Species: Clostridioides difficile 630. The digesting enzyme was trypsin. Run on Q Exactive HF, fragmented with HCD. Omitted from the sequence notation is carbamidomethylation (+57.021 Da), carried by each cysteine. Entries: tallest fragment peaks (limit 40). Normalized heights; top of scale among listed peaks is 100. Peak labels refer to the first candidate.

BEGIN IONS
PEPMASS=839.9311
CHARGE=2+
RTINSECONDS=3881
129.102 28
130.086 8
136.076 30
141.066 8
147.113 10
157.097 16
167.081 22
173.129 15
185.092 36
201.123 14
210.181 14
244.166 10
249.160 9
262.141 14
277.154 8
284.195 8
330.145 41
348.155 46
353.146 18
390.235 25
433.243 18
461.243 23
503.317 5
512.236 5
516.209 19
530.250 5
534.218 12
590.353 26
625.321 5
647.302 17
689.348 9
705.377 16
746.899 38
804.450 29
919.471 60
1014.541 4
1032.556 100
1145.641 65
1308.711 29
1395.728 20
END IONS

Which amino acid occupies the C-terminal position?
Lysine, written K.

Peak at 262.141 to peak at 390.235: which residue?
The spacing of 128.094 matches lysine (K), whose residue mass is 128.095.

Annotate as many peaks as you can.
- y9, 1032.556
- y10, 1145.641
- y8, 919.471
- internal PSY, 348.155
- internal PSY-H2O, 330.145
- y13 2+, 746.899
- internal PS, 185.092
- imm Y, 136.076
- y11, 1308.711
- y7, 804.450
- y1-H2O, 129.102
- y5, 590.353
- y3, 390.235
- internal PS-H2O, 167.081
- y12, 1395.728
- b5-H2O, 516.209
- b4-H2O, 353.146
- b6, 647.302
- internal PS-CO, 157.097
- y6, 705.377
- internal SI-CO, 173.129
- y2, 262.141
- internal SI, 201.123
- b5, 534.218
- y1, 147.113
- internal PSYILD, 689.348
- internal YI-CO, 249.160
- internal YI, 277.154
- y1-NH3, 130.086
- y4, 503.317
- y9-H2O, 1014.541

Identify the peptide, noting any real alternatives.
ADPSYILDVDSIKDK
Confidence: confident

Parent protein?
Uncharacterized protein (CD630_27520, Q183I7), residues 141 to 155.

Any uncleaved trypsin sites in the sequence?
1, located after K13.

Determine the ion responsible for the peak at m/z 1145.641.
The ion at m/z 1145.641 is y10, corresponding to the last 10 residues (ILDVDSIKDK), charge 1+.

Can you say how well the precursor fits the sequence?
The theoretical m/z is 839.9303, which gives an error of +0.9 ppm.